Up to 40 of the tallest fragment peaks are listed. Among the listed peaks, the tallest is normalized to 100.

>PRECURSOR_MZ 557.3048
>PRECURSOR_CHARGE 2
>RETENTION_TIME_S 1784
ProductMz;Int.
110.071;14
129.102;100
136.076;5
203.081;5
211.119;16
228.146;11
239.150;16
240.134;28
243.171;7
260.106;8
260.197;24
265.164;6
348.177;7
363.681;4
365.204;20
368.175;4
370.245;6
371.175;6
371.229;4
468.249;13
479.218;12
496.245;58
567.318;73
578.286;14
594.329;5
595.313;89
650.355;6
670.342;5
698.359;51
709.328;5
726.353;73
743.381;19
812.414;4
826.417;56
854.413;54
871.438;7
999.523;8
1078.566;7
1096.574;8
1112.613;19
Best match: ARHMVMQKL (prob. 0.99)
Mods: none
Error: +0.3 ppm
Share of listed intensity explained: 71%
Protein match: Poly(U)-binding-splicing factor PUF60 (PUF60, Q9UHX1)
Marked peaks: 260.197: y2+, 228.146: b2+, 365.204: b3+, 496.245: b4+, 595.313: b5+, 726.353: b6+, 363.681: b6++, 854.413: b7+, 243.171: y2-NH3+, 370.245: y3-H2O+, 371.229: y3-NH3+, 211.119: b2-NH3+, 348.177: b3-NH3+, 479.218: b4-NH3+, 578.286: b5-NH3+, 709.328: b6-NH3+, 468.249: a4+, 567.318: a5+, 698.359: a6+, 826.417: a7+, 260.106: internal MQ, 368.175: internal HMV, 110.071: H immonium

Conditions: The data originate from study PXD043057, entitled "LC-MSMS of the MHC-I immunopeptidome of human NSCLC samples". Sample origin: Homo sapiens. No protease step here; the peptides were measured undigested. The mass spectrometer used for acquisition was orbitrap.